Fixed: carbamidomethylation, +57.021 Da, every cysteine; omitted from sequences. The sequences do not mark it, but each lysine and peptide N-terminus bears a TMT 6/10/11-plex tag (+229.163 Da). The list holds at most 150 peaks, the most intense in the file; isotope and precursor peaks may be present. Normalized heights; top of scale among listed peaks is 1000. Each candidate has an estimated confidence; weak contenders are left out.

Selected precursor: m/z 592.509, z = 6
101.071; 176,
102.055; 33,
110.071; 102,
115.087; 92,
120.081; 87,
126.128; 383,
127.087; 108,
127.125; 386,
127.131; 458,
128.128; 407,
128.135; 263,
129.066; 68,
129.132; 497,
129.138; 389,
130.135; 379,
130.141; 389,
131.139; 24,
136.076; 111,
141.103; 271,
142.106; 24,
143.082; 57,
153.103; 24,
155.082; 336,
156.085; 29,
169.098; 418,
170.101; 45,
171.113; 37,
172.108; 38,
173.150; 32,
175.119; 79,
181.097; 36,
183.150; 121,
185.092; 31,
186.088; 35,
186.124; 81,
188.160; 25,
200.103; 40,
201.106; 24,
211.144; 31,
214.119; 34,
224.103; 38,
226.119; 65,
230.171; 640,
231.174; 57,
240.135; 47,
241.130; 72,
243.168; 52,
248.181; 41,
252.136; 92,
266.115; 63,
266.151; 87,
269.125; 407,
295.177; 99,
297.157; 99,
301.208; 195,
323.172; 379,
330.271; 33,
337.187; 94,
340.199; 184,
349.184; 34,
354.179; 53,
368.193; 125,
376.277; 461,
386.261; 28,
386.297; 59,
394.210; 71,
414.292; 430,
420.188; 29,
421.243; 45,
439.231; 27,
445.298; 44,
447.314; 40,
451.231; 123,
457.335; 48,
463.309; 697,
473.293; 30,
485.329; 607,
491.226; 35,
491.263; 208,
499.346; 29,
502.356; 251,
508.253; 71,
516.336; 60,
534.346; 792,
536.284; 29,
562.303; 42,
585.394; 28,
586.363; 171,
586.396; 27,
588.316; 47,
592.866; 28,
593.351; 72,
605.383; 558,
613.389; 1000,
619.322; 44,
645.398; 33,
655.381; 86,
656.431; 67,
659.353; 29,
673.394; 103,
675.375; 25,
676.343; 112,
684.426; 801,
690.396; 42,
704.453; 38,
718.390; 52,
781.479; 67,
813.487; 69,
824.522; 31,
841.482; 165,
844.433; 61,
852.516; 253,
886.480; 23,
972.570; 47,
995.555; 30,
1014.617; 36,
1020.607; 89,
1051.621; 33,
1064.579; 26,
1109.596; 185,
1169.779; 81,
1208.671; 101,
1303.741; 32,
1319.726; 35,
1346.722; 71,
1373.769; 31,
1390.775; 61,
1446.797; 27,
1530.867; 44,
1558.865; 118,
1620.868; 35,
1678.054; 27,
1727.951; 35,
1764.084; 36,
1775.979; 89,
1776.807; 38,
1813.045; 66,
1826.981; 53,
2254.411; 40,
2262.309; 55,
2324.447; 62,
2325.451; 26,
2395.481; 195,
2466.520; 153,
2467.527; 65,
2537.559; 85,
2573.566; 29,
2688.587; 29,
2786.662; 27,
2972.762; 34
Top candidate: ALAQAPAPAPGPAQGPLPMKSPAPGNVAASK, probability 99%
PTMs: only the fixed ones
Formula: C151[13C]12H268N39[15N]3O43S
Bond coverage: 15 of 30
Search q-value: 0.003
Source protein: Specifically androgen-regulated gene protein (SARG, Q9BW04)
Location: 409-439
Precursor neutral mass: 3549.010 Da
Order not fixed by the main ion series: P8-A9, P10-L17, P18-A23, P24-N26
Peak identities: 376.28 (y1); 463.31 (y2); 534.35 (y3); 605.38 (y4); 704.45 (y5); 972.57 (y8); 1813.05 (y14); 301.21 (b1); 414.29 (b2); 485.33 (b3); 613.39 (b4); 684.43 (b5); 781.48 (b6); 852.52 (b7); 1020.61 (b9); 445.30 (y2-H2O); 516.34 (y3-H2O); 1208.67 (y21-NH3++); 386.30 (a2); 457.34 (a3); 585.39 (a4); 656.43 (a5); 824.52 (a7); 115.09 (int AA-CO); 127.09 (int PG-CO); 141.10 (int AP-CO); 143.08 (int AA); 155.08 (int PG); 169.10 (int AP); 171.11 (int VA); 172.11 (int AQ-CO); 183.15 (int PL-CO); 185.09 (int SP); 186.09 (int QG); 186.12 (int NV-CO); 200.10 (int AQ); 211.14 (int PL); 214.12 (int NV); 226.12 (int APG); 240.14 (int APA); 252.14 (int PGP); 266.15 (int PAP); 269.13 (int PGN); 297.16 (int QAP); 323.17 (int PAPG); 337.19 (int APAP); 354.18 (int GPAQ); 368.19 (int AQAP); 439.23 (int PGNVA); 451.23 (int PGPAQ); 491.26 (int PAPAPG); 508.25 (int PGPAQG); 536.28 (int PAPGNV); 586.36 (int PMK); 673.39 (int PMKS); 841.48 (int PMKSPA); 101.07 (immonium Q); 230.17 (whole tag); 126.13 (tag reporter); 127.13 (tag reporter); 127.13 (tag reporter); 128.13 (tag reporter); 128.14 (tag reporter); 129.13 (tag reporter); 129.14 (tag reporter); 130.14 (tag reporter); 130.14 (tag reporter); 131.14 (tag reporter); 142.11 (int AP-CO isotope); 156.09 (int PG isotope); 170.10 (int AP isotope); 231.17 (whole tag isotope)

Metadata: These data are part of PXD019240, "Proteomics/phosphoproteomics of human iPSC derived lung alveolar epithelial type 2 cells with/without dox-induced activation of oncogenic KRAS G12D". The sample was prepared from Homo sapiens. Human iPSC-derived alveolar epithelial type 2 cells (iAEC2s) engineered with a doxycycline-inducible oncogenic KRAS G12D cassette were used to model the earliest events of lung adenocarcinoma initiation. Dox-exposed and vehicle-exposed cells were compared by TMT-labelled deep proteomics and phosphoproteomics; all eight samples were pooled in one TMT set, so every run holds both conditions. Experimental condition: strain: iPSC line with NKX2-1 GFP and SFTPC tdTomato reporters; material: iPSC-derived alveolar epithelial type 2 cells; genotype: doxycycline-inducible KRAS G12D in AAVS1; extract: whole proteome; tmt mix: doxycycline vs vehicle. Enzyme: trypsin. The mass spectrometer used for acquisition was Q Exactive HF-X. Note that fragments of known charge are reported as if singly charged.